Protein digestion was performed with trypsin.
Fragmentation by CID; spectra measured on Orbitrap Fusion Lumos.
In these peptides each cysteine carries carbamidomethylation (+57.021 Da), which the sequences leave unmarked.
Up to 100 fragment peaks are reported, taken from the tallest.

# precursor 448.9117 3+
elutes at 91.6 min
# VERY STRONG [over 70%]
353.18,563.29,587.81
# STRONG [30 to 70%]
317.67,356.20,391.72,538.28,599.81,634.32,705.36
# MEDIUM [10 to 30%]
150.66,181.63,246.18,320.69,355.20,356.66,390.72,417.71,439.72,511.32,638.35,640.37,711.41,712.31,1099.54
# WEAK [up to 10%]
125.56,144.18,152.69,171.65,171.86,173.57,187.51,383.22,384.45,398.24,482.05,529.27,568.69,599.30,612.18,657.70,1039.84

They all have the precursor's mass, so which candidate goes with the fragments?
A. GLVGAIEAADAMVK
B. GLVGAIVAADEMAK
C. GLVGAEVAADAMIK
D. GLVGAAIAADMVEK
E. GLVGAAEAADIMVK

Final answer: A, GLVGAIEAADAMVK. Looking at matched b and y ions, we get 14 for A, 5 for B, 3 for C, 3 for D and 5 for E.

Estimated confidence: very strong, 99%
Interpreted peaks:
246.18,y2
563.29,y5
634.32,y6
317.67,y6 2+
705.36,y7
353.18,y7 2+
417.71,y8 2+
538.28,y11 2+
587.81,y12 2+
398.24,b5
511.32,b6
640.37,b7
711.41,b8
1099.54,b12
529.27,y11-H2O 2+